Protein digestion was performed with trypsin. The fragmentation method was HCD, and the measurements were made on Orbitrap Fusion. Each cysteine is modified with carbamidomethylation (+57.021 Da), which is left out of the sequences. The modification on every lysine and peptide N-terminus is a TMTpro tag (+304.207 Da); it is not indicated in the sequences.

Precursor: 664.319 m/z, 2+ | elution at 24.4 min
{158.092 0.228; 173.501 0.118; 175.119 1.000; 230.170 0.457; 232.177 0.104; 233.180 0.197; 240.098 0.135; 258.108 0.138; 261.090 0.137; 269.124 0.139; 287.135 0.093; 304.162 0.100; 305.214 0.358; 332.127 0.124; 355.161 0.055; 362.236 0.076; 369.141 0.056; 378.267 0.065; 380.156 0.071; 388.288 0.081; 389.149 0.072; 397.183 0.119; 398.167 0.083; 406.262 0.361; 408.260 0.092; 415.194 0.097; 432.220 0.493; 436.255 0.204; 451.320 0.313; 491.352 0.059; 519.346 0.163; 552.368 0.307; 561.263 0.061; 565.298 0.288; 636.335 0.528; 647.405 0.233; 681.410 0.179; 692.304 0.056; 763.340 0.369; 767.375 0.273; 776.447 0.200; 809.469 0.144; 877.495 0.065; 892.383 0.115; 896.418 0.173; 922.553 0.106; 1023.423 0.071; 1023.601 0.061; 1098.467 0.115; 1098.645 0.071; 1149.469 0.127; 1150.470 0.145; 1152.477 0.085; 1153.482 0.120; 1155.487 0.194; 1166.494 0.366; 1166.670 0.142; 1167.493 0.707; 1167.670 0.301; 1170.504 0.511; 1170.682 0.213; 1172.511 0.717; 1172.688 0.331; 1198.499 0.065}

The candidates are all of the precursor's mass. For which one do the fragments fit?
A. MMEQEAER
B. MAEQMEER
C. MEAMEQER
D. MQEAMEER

Choice C (MEAMEQER). b and y ions that find a matching peak: 4 for A, 6 for B, 12 for C and 4 for D.

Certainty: 0.99
Identified fragments: 158.092 = y1-NH3; 175.119 = y1; 287.135 = y2-NH3; 304.162 = y2; 305.214 = tag ion; 332.127 = internal EAM; 389.149 = internal MEQ; 408.260 = a1; 415.194 = y3-NH3; 432.220 = y3; 436.255 = b1; 561.263 = y4; 565.298 = b2; 636.335 = b3; 692.304 = y5; 763.340 = y6; 767.375 = b4; 892.383 = y7; 896.418 = b5